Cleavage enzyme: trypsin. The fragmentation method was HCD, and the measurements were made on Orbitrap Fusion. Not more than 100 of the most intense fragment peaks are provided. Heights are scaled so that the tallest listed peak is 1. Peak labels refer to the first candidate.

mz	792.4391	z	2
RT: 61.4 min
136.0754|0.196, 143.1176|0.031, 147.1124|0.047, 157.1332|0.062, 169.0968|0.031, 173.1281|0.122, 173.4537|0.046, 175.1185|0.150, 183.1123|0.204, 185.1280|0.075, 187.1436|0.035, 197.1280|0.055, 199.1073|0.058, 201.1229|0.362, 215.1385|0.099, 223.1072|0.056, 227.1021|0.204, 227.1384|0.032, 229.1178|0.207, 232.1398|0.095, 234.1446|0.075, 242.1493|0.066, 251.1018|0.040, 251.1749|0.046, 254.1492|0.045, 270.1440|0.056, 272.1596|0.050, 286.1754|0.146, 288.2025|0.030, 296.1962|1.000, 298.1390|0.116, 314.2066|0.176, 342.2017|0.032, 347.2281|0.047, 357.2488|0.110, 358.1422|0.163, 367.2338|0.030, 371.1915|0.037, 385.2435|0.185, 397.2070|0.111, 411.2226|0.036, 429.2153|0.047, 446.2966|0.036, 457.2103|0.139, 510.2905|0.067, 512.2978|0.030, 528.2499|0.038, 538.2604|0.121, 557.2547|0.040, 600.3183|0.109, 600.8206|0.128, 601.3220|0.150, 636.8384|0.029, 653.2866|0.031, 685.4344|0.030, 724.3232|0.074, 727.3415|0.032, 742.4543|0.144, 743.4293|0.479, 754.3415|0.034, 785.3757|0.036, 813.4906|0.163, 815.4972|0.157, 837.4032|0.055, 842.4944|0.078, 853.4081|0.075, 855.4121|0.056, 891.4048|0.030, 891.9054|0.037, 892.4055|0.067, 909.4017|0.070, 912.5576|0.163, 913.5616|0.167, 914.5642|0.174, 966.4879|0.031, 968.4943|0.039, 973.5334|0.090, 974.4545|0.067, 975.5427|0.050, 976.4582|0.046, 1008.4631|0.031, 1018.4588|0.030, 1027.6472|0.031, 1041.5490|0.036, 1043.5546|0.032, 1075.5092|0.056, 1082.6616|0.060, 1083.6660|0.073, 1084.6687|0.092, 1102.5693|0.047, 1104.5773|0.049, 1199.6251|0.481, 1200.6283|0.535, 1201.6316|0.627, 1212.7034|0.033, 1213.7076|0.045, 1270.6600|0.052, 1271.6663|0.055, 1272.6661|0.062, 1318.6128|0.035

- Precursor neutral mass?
  1582.864 Da, the result of (m/z minus 1.00728) times 2.

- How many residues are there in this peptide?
  The peptide is 15 residues long.

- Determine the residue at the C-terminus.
  Lysine (K)

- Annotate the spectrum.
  {"y1": 147.1124, "y2": 234.1446, "y3": 347.2281, "y4": 446.2966, "y7": 743.4293, "y8": 842.4944, "y9": 973.5334, "y10": 1102.5693, "y11": 1199.6251, "y11²⁺": 600.3183, "y12": 1270.6600, "b2": 201.1229, "b3": 314.2066, "b4": 385.2435, "b2-H2O": 183.1123, "b3-H2O": 296.1962, "b4-H2O": 367.2338, "a2": 173.1281, "a4": 357.2488, "internal TLA": 286.1754, "internal APE": 298.1390, "internal EVI": 342.2017, "internal PEM": 358.1422, "internal VPAE": 397.2070, "internal LAPE": 411.2226, "internal PEMV": 457.2103, "internal PAEVI": 510.2905, "y11²⁺ M+1": 600.8206, "y11²⁺ M+2": 601.3220, "y11 M+1": 1200.6283, "y11 M+2": 1201.6316, "y12 M+1": 1271.6663, "y12 M+2": 1272.6661}

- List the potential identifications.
  VTLAPEMVPAEVISK (very high, 99%)

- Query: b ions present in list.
  b2, b3 and b4.

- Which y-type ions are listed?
  y1, y2, y3, y4, y7, y8, y9, y10, y11 and y12.

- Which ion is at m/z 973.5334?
  The ion y9 gives the peak at m/z 973.5334; it corresponds to the last 9 residues (MVPAEVISK), charge 1+.

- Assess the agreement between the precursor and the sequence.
  The deviation from the calculated m/z of 792.4393 is -0.2 ppm.